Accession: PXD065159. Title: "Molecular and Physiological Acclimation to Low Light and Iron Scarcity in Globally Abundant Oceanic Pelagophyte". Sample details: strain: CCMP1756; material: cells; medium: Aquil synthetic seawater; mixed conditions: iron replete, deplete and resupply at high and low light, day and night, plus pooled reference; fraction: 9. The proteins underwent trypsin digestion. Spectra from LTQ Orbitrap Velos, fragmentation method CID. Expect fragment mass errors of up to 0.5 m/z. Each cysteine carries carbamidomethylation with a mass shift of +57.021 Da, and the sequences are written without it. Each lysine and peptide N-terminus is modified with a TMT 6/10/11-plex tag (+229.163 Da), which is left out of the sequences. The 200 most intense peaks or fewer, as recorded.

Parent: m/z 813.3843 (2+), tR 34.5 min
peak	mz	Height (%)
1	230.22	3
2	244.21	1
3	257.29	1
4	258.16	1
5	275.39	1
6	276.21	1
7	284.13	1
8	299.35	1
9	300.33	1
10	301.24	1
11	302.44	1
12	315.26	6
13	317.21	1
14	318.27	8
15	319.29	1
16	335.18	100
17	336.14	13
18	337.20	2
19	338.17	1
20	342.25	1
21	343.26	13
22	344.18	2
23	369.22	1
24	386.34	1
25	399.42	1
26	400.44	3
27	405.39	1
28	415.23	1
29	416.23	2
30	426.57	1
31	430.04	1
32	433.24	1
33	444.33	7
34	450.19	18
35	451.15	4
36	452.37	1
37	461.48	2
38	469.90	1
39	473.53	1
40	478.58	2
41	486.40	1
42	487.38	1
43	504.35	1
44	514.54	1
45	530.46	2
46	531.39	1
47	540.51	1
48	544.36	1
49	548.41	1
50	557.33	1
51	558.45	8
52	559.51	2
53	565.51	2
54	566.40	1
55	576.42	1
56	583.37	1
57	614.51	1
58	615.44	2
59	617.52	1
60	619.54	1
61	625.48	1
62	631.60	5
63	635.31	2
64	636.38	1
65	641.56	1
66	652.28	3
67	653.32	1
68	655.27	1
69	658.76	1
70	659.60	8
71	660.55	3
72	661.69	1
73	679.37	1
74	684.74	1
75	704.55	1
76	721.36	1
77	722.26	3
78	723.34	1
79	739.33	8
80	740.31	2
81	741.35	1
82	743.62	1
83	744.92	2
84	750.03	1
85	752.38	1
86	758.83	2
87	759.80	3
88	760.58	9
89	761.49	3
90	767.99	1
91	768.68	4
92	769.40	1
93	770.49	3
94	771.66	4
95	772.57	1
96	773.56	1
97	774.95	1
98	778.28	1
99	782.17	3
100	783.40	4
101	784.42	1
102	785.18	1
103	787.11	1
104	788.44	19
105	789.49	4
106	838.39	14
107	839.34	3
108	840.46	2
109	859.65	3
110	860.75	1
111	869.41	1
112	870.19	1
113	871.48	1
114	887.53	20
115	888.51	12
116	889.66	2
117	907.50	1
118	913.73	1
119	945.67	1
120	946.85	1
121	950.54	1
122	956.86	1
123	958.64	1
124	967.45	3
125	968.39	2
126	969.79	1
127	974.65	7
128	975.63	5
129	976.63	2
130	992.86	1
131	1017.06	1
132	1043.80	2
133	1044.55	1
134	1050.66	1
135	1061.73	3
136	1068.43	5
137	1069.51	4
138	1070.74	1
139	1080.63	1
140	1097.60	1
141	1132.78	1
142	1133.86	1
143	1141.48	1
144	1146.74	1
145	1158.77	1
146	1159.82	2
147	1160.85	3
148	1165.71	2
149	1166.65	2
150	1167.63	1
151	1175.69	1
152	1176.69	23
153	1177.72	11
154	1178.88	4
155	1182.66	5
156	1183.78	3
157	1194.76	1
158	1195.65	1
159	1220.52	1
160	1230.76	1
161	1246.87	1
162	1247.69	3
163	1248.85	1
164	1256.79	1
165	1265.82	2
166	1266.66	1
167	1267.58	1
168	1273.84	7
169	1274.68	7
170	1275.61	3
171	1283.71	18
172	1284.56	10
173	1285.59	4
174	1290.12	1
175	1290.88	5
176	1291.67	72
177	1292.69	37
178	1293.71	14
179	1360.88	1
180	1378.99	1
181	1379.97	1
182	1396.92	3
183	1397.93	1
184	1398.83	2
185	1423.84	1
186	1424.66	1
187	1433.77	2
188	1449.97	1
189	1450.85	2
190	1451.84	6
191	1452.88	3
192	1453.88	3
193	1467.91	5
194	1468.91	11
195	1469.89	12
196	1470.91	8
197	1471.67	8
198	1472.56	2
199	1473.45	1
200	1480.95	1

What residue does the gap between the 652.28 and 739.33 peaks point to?
For a gap of 87.05, the match is serine (S), with residue mass 87.03.

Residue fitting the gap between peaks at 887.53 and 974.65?
The distance between the peaks is 87.12, which fits the residue mass of serine (S), 87.03.

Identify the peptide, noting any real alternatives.
1. LTNTEVSSDDCR (very strong, 99%)

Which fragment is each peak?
{"335.18": "y2", "450.19": "y3", "652.28": "y5", "739.33": "y6", "838.39": "y7", "967.45": "y8", "1068.43": "y9", "1182.66": "y10", "1283.71": "y11", "343.26": "b1", "444.33": "b2", "558.45": "b3", "659.60": "b4", "788.44": "b5", "887.53": "b6", "974.65": "b7", "1061.73": "b8", "1176.69": "b9", "1291.67": "b10", "1451.84": "b11", "318.27": "y2-NH3", "722.26": "y6-NH3", "770.49": "b5-H2O", "315.26": "a1", "760.58": "a5", "451.15": "y3 isotope", "559.51": "b3 isotope", "653.32": "y5 isotope", "660.55": "b4 isotope", "723.34": "y6-NH3 isotope", "740.31": "y6 isotope", "789.49": "b5 isotope", "839.34": "y7 isotope", "888.51": "b6 isotope", "968.39": "y8 isotope", "975.63": "b7 isotope", "1069.51": "y9 isotope", "1177.72": "b9 isotope", "1183.78": "y10 isotope", "1284.56": "y11 isotope", "1292.69": "b10 isotope", "1452.88": "b11 isotope"}

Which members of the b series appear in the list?
b1, b2, b3, b4, b5, b6, b7, b8, b9, b10 and b11.

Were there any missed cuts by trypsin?
No, none.

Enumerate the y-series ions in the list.
y2, y3, y5, y6, y7, y8, y9, y10 and y11.

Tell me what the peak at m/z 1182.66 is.
The m/z 1182.66 peak is y10, meaning the last 10 residues (NTEVSSDDCR), charge 1+.